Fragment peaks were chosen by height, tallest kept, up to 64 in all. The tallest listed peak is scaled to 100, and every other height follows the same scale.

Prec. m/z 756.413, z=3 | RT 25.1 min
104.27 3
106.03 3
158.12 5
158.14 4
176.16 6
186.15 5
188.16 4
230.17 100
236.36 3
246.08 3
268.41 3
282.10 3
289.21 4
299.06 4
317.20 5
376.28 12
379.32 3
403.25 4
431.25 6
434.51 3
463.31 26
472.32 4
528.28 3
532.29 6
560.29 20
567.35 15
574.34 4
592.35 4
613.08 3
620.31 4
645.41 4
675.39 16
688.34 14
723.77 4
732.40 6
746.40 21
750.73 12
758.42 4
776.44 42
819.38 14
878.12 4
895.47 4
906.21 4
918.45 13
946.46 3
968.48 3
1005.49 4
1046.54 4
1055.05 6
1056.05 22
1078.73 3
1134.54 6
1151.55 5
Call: (+229.16)-SNEQMVSEK(+229.16)PSESK(+229.16)
Match probability: 0.99
Other contenders: n/a
PTMs: a TMT 6/10/11-plex tag on the N-terminus, a TMT 6/10/11-plex tag on K9 and a TMT 6/10/11-plex tag on K14; Formula: C87[13C]12H166N21[15N]3O33S; Intensity explained: 72%; Protein's organism: Mus musculus
Fragment assignments:
230.17  tag ion
289.21  a1
317.20  b1
376.28  y1
403.25  a2
431.25  b2
463.31  y2
532.29  a3
560.29  b3
567.35  y6^2
574.34  y3-H2O
592.35  y3
675.39  y8^2
688.34  b4
746.40  b9^2
750.73  p-NH3^3
758.42  y5-H2O
776.44  y5
819.38  b5
918.45  b6
1005.49  b7
1134.54  b8

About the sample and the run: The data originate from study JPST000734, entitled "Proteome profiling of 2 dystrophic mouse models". Sample: Mus musculus. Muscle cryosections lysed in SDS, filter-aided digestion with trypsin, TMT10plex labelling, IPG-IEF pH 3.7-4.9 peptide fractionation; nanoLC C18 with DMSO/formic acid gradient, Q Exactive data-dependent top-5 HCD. Recorded for this sample: strain: C57BL/6 background; material: tibialis anterior muscle; health: mixed: healthy and Duchenne muscular dystrophy models; time: 80 weeks of age; multiplexed genotypes: wild type, mdx, mdx52 (3 mice each); fraction: IEF fraction 67. Digest: trypsin. Spectra were acquired by HCD fragmentation; the instrument was Q Exactive.